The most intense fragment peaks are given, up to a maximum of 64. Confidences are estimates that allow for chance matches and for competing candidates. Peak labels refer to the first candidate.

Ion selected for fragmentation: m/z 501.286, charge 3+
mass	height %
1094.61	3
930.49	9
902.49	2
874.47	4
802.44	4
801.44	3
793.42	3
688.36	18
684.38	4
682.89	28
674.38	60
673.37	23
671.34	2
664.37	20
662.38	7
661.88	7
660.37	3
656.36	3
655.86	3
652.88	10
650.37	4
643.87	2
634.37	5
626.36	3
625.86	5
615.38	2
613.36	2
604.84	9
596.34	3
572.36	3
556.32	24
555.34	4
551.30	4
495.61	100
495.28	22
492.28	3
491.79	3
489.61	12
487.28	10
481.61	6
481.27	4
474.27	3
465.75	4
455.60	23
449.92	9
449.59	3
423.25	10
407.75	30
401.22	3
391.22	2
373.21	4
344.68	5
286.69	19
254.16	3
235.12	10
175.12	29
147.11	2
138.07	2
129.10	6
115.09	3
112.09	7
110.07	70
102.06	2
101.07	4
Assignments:
- parent-NH3 3+, 495.61
- immonium H, 110.07
- y(12)-NH3 2+, 674.38
- y(1), 175.12
- y(12) 2+, 682.89
- y(10) 2+, 556.32
- y(12) 3+, 455.60
- parent-H2O 3+, 495.28
- b(12) 2+, 664.37
- y(11) 3+, 423.25
- b(2), 235.12
- immonium R-NH3, 112.09
- y(11) 2+, 634.37
- b(3)-H2O, 373.21
- y(6)-NH3, 684.38
- y(10)-NH3, 1094.61
- internal-PR, 254.16
- b(12)-NH3 2+ M+1, 656.36
- b(7), 801.44
- b(12)-NH3 2+, 655.86
- b(7) 2+, 401.22
- immonium E, 102.06
- b(3), 391.22
Putative peptide: HPRELPAAVERAR
ID confidence: secure
Could also be: none in contention
Modifications: none
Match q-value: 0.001
Protein match: CoA protein activase (GFC01_12040, A0A6N7IU48)
Protein positions: 180-192

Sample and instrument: The analysed material came from Desulfofundulus sp. TPOSR. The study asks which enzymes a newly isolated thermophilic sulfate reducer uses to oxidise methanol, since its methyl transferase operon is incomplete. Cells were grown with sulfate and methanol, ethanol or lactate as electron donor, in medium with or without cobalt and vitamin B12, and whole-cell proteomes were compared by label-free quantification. Experimental condition: strain: TPOSR (DSM 110707); genome: GCF_011393055.1; material: cells; treatment: lactate (20 mM) as electron donor; time: mid-exponential phase. Proteolysis was carried out with trypsin. Setup: Orbitrap Exploris 480, HCD.